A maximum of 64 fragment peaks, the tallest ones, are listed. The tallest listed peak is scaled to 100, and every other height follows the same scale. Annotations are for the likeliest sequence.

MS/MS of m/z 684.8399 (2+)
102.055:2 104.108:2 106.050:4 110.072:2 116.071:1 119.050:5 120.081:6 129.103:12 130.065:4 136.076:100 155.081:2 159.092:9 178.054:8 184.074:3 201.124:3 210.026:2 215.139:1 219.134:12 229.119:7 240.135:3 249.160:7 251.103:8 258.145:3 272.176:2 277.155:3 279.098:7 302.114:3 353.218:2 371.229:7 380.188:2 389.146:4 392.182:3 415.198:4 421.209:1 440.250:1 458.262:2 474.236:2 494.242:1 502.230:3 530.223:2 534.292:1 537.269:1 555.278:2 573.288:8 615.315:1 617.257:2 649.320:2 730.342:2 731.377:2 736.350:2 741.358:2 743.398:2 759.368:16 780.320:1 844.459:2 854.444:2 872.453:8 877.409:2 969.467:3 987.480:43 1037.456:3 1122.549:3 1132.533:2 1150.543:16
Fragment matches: y1 +S = 106.050; y2 +I = 219.134; b2 +KE = 258.145; b3 +L = 371.229; b4 +S = 458.262; b5 +D = 573.288; b6 +W = 759.368; b6^2 = 380.188; b7 +I = 872.453; b8 +D = 987.480; b8^2 = 494.242; b9 +Y = 1150.543; y2-H2O = 201.124; b2-H2O = 240.135; b3-H2O = 353.218; b4-H2O = 440.250; b5-H2O = 555.278; b6-H2O = 741.358; b7-H2O = 854.444; b8-H2O = 969.467; b9-H2O = 1132.533; a6 = 731.377; a7 = 844.459; a9 = 1122.549; internal ID = 229.119; internal YI-CO = 249.160; internal DY-CO = 251.103; internal YI = 277.155; internal DY = 279.098; internal DW = 302.114; internal SDW = 389.146; internal IDY = 392.182; internal DWI = 415.198; internal LSDW = 502.230; internal DWID = 530.223; immonium E = 102.055; immonium Y = 136.076; immonium W = 159.092
Peptide matches: {"KELSDWIDYIS": "99%"}
Modifications: none | Elemental formula: C63H93N13O21 | Calculated monoisotopic mass: 1367.6609 Da | Error: +3.2 ppm | Matched intensity: 81% | Observed mass: 1367.665 Da | Residues whose order the peaks leave open: K1-E2

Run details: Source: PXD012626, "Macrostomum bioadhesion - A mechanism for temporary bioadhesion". Source organism: Macrostomum lignano. Recorded for this sample: strain: DV1; material: tail tissue; extract: deglycosylated. Protease for the digest: Lys-N. Peptides were fragmented with HCD and the spectra were recorded on Q Exactive.